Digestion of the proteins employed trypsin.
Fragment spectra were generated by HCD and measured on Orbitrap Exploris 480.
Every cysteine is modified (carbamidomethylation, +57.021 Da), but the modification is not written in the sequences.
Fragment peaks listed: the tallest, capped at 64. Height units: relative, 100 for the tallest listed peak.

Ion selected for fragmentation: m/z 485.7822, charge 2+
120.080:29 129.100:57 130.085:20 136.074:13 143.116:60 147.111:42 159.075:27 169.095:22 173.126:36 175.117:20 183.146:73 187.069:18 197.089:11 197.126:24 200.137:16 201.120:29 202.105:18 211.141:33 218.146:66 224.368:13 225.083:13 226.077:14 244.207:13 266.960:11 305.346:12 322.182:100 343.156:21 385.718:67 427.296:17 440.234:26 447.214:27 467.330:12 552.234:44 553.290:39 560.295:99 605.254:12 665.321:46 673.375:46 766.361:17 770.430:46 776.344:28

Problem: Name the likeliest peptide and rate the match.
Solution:
1) LSPILNDAK | 99%

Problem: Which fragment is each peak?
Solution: y1-H2O (129.100) | y1-NH3 (130.085) | y1 (147.111) | a2 (173.126) | y2-H2O (200.137) | b2 (201.120) | y2 (218.146) | int(LND) (343.156) | y7 2+ (385.718) | y4 (447.214) | int(PILND) (553.290) | y5 (560.295) | y6 (673.375) | y7 (770.430)